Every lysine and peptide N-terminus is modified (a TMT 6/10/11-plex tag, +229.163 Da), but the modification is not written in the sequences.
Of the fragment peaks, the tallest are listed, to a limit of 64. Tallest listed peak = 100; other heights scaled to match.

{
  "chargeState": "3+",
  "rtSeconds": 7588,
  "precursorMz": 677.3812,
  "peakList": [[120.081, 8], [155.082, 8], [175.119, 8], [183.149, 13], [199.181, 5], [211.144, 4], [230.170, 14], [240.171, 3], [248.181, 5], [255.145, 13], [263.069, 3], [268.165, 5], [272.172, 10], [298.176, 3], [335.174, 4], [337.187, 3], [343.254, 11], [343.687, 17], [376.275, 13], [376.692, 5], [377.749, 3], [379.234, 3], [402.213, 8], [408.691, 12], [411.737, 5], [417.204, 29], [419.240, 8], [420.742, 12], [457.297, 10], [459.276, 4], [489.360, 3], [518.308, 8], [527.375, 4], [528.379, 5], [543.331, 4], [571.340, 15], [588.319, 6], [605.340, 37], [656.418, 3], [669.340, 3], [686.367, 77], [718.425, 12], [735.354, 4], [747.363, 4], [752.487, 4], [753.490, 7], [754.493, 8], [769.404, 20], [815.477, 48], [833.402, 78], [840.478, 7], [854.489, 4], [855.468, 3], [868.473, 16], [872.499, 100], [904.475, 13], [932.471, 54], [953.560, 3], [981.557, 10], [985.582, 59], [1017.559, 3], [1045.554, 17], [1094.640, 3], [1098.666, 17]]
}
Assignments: y1 at 175.12; y2 at 272.17; y3 at 419.24; y4 at 518.31; y5 at 605.34; y6 at 718.43; y7 at 815.48; y8 at 872.50; y9 at 985.58; y10 at 1098.67; b1 at 343.25; b2 at 457.30; b3 at 571.34; b4 at 686.37; b5 at 833.40; b6 at 932.47; b7 at 1045.55; y2-NH3 at 255.15; y3-NH3 at 402.21; y5-NH3 at 588.32; y8-H2O at 854.49; y8-NH3 at 855.47; b4-NH3 at 669.34; b5-CH4SO at 769.40; b6-CH4SO at 868.47; b7-CH4SO at 981.56; b8-CH4SO at 1094.64; a6 at 904.48; a7 at 1017.56; int(GP) at 155.08; int(PI-CO) at 183.15; int(PI) at 211.14; int(DM(ox)) at 263.07; int(IGP) at 268.17; int(PIS) at 298.18; imm(F) at 120.08; intact tag at 230.17
Peptide candidates:
1. LNNDM(ox)VLIGPISVFPR (confidence 0.99)
Calculated monoisotopic mass: 2029.1233 Da
Precursor mass error: -0.8 ppm
Bond coverage: 15 of 15
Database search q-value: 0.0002
Taxon: Drosophila melanogaster
Measured neutral mass: 2029.122 Da
Stretches of unproven order: none

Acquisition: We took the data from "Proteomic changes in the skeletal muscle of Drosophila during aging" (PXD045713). Source organism: Drosophila melanogaster. Digestion enzyme: trypsin. Acquisition: HCD on Orbitrap Fusion.